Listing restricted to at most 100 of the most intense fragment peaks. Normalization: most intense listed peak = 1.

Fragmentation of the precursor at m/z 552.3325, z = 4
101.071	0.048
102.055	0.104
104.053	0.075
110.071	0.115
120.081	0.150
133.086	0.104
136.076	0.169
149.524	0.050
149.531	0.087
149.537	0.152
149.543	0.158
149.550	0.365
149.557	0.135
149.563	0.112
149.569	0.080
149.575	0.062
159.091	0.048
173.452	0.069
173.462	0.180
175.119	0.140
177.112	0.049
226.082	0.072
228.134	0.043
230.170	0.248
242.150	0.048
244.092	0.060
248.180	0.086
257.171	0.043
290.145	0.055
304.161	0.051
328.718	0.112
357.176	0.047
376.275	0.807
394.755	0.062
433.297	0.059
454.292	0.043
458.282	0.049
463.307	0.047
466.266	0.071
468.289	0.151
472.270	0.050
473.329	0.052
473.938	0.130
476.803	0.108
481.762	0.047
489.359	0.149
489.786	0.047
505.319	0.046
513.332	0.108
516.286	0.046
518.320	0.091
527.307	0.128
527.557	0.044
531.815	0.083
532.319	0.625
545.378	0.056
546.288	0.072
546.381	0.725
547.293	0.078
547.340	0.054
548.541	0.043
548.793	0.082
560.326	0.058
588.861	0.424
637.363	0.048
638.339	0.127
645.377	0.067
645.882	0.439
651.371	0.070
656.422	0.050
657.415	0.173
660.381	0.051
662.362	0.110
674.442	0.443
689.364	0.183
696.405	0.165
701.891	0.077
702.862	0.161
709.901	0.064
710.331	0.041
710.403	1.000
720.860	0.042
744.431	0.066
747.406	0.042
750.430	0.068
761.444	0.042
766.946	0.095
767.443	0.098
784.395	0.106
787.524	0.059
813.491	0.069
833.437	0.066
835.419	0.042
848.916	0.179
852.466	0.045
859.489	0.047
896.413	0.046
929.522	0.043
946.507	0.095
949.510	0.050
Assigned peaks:
* 710.40 = b9^2
* 376.28 = y1
* 546.38 = y3
* 532.32 = b6^2
* 674.44 = y4
* 645.88 = b8^2
* 588.86 = b7^2
* 230.17 = cleaved tag
* 657.42 = y4-17
* 468.29 = b5^2
* 120.08 = imm F
* 489.36 = y2
* 102.06 = imm E
* 767.44 = b10^2 iso1
* 766.95 = b10^2
* 701.89 = b9-17^2
* 226.08 = internal-NE-18
* 744.43 = y11-18^2
* 394.76 = b4^2
* 244.09 = internal-NE
* 787.52 = y5
* 101.07 = imm Q
* 637.36 = b8-17^2
* 242.15 = internal-QL
* 859.49 = b12^2
* 357.18 = internal-LNE
* 228.13 = internal-LN
Best hit: (+229.16)-K(+229.16)GGSFQLNELQGLK(+229.16) (confidence 99%)
Modified residues: a TMT 6/10/11-plex tag on the N-terminus, a TMT 6/10/11-plex tag on K1 and a TMT 6/10/11-plex tag on K14 | Formula: C91[13C]12H171N22[15N]3O27 | Calculated mass: 2205.3090 Da | Error: -3.7 ppm | Cleavages seen: 10 of 13 | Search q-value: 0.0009 | From protein: Lactotransferrin (LTF, P02788) | Taxon: Homo sapiens | Order taken from the database: K1-S4

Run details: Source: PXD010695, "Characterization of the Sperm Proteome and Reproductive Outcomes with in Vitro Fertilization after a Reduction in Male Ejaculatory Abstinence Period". Source organism: Homo sapiens. Proteins were proteolysed with trypsin. Recorded with HCD fragmentation (instrument: Orbitrap Fusion).